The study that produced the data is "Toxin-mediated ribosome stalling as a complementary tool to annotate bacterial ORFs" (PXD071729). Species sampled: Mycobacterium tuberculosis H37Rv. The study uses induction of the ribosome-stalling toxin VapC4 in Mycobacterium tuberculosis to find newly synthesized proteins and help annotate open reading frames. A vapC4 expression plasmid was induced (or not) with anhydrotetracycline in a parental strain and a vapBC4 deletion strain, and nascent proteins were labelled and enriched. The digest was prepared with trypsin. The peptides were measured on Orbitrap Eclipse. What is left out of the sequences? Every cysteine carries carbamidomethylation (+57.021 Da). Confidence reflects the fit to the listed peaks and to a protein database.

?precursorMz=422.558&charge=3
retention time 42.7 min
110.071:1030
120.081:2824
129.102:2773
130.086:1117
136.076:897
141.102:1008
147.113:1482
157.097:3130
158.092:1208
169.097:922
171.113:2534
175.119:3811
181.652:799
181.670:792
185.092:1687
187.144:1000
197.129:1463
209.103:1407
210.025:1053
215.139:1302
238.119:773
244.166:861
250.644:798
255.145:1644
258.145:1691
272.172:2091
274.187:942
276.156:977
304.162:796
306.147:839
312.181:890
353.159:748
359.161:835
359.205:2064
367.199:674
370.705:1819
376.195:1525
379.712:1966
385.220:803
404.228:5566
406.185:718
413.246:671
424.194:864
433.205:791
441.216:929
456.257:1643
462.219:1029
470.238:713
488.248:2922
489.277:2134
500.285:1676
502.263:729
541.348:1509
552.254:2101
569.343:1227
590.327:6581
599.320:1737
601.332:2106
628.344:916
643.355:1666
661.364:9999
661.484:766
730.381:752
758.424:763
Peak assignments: 175.119: y1; 488.248: y4; 601.332: y5; 552.254: b6; 272.172: y2; 359.205: y3; 255.145: y2-17; 209.103: b2; 158.092: y1-17; 110.071: imm(H); 424.194: b5; 353.159: b4; 406.185: b5-18; 470.238: y4-18
Peptide candidates:
#1 AHGSAQLLESPR (99%)
PTMs: none; Calculated monoisotopic mass: 1264.6524 Da; Bonds covered: 9 of 11; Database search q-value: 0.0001; Taxon: Mycobacterium tuberculosis; Precursor neutral mass: 1264.652 Da